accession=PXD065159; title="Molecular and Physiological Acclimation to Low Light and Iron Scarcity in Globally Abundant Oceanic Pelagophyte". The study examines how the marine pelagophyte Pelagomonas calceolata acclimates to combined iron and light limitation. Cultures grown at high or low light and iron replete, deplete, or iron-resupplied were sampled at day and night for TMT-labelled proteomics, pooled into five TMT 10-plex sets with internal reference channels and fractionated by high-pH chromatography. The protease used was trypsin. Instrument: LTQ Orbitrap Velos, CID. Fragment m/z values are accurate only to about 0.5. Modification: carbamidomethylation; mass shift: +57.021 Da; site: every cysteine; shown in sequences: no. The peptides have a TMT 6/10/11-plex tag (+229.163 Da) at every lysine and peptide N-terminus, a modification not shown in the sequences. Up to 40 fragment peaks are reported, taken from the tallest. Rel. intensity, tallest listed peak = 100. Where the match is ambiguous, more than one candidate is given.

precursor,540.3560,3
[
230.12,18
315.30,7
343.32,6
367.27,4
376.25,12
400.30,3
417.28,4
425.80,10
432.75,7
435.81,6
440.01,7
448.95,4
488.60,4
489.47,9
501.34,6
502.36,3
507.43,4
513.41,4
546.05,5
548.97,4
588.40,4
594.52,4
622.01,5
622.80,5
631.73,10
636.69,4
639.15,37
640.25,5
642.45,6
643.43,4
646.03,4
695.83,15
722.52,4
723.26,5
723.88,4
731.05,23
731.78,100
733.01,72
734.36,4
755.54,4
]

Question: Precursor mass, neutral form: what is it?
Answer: Computed: 1618.046 Da. Method: (m/z − 1.00728) × 3.

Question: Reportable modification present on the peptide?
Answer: No, none to report.

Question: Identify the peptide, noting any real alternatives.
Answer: IGELIMKK 0.99

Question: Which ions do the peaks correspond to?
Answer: 376.25 [y1]; 489.47 [y4^2]; 546.05 [y5^2]; 639.15 [y7^2]; 343.32 [b1]; 400.30 [b2]; 642.45 [b4]; 755.54 [b5]; 315.30 [a1]; 501.34 [a3]